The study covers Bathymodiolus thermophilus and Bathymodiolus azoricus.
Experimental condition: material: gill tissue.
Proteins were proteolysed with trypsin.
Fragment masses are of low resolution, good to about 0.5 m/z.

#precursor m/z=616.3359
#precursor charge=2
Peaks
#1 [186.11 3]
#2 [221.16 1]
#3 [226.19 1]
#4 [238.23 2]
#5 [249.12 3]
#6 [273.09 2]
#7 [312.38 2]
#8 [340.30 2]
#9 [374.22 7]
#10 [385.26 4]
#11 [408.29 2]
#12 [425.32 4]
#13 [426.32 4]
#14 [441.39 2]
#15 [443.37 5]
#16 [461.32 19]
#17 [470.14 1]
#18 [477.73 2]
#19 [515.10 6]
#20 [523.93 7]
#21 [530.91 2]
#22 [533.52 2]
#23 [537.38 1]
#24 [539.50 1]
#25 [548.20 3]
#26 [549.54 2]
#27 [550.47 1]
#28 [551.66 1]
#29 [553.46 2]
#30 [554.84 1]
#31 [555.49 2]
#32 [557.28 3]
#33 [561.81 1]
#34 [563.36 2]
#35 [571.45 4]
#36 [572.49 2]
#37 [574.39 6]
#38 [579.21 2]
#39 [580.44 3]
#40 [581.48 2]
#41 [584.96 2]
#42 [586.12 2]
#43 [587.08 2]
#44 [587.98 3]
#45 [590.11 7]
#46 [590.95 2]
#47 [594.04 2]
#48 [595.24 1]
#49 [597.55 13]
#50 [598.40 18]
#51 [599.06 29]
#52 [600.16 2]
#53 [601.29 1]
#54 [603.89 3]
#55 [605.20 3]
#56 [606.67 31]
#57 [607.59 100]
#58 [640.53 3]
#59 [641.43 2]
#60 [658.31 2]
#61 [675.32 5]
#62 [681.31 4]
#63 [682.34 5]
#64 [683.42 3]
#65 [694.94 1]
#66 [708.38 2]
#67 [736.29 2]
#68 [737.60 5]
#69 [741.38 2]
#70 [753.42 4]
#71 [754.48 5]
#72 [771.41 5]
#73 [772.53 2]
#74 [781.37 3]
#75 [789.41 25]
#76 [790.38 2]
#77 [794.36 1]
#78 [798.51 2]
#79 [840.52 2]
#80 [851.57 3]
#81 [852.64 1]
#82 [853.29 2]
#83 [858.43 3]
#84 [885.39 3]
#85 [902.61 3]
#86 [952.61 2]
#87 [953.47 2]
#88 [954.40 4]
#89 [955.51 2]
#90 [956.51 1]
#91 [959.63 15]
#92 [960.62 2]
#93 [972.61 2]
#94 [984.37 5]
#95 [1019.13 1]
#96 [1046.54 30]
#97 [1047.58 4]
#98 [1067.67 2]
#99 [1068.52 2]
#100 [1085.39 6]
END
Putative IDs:
- GQSGINTLSNIK: confident, 99%
Modified residues: none; Monoisotopic mass: 1230.6568 Da; Explained intensity: 47%; Bond coverage: 8 of 11
Labelled peaks: 186.11 -> b2, 273.09 -> b3, 374.22 -> y3, 425.32 -> b5-H2O, 426.32 -> b5-NH3, 461.32 -> y4, 574.39 -> y5, 607.59 -> precursor-H2O^2, 675.32 -> y6, 753.42 -> b8-H2O, 754.48 -> b8-NH3, 789.41 -> y7, 790.38 -> y7 iso1, 858.43 -> b9, 902.61 -> y8, 954.40 -> b10-H2O, 959.63 -> y9, 960.62 -> y9 iso1, 1046.54 -> y10, 1047.58 -> y10 iso1, 1067.67 -> b11-H2O